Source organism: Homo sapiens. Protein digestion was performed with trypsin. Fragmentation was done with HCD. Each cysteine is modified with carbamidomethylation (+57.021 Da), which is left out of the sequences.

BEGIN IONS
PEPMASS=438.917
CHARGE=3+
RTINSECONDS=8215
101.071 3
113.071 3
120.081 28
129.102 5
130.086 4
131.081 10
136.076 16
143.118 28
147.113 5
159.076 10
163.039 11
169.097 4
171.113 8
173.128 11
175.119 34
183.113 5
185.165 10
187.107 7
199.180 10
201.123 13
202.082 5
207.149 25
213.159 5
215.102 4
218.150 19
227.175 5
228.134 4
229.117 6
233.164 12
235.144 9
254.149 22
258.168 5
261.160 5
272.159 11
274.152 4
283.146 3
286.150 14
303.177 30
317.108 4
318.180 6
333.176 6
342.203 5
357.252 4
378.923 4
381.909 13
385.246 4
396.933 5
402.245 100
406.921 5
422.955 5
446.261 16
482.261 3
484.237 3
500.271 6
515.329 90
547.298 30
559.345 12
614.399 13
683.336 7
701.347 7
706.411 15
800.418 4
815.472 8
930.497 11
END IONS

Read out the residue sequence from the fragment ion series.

The precursor is at m/z 438.917, its charge is 3+, and its neutral mass is 1313.729 Da.

y series, read from the C-terminus, beginning at water plus a proton (19.018):
y1 175.119: +156.101 = R
y2 303.177: +128.058 = Q
y3 402.245: +99.068 = V
y4 515.329: +113.084 = L/I
y5 614.399: +99.070 = V
y7 815.472: +201.073 = a gap, perhaps N + S
y8 930.497: +115.025 = D
Taking the last y ion from MH+ leaves 384.24 = an open gap

Reading the b ions from the N-terminus, with a proton (1.007) as the start:
b2 159.076: +158.069 = a gap, perhaps A + S, or G + T
b3 272.159: +113.083 = L/I
b4 385.246: +113.087 = L/I
b5 500.271: +115.025 = D
b7 701.347: +201.076 = a gap, perhaps N + S
b8 800.418: +99.071 = V

From these steps alone: <158.069>LLD<201.076>VLVQR. Any L could be I.

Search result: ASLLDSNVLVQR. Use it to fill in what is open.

158.069 = AS (calculated 158.069)
201.076 = SN (calculated 201.075)
The peptide's calculated mass is 1313.730 Da.

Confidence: 99%
Peak labels: 101.071 -> immonium Q; 131.081 -> a2; 159.076 -> b2; 173.128 -> internal SL-28; 175.119 -> y1; 183.113 -> internal SL-18; 185.165 -> internal VL-28; 199.180 -> internal LL-28; 201.123 -> internal SL; 202.082 -> internal SN; 213.159 -> internal VL; 227.175 -> internal LL; 228.134 -> internal VQ; 229.117 -> internal LD; 254.149 -> b3-18; 258.168 -> y4(2+); 272.159 -> b3; 286.150 -> y2-17; 303.177 -> y2; 317.108 -> internal DSN; 342.203 -> internal LLD; 357.252 -> a4; 385.246 -> b4; 402.245 -> y3; 482.261 -> b5-18; 500.271 -> b5; 515.329 -> y4; 614.399 -> y5; 683.336 -> b7-18; 701.347 -> b7; 800.418 -> b8; 815.472 -> y7; 930.497 -> y8